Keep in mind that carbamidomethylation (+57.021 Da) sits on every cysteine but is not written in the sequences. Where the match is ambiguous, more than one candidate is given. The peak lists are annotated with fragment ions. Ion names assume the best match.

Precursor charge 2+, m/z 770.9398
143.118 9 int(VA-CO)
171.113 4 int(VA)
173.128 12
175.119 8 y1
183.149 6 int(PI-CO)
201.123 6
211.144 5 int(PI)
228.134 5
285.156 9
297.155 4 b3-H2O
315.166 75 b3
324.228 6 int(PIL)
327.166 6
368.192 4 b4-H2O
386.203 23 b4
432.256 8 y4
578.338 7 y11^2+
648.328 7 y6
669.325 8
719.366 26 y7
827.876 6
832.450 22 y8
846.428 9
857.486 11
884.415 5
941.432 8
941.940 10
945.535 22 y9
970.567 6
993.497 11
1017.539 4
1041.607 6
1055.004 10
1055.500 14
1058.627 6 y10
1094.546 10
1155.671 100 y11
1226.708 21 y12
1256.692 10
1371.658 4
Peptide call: (ac)-SGKAPILIATDVASR
P(correct): 0.99
Could also be: n/a
Modifications: acetylation on the N-terminus
Formula: C67H117N19O22
Calculated monoisotopic mass: 1539.8621 Da
Error: +1.9 ppm
Share of listed intensity explained: 68%
Cleavages seen: 9 of 14
Taxon: Homo sapiens
Neutral mass: 1539.865 Da
Stretches of unproven order: S1-K3, T10-D11, V12-S14

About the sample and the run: Organism(s): Homo sapiens. Recorded for this sample: run type: fraction series; strain: Jurkat; material: cell lysate; extract: ubiquitinated peptides (COFRADIC enrichment); method: Q Exactive. The protease used was trypsin. Spectra were acquired by HCD fragmentation.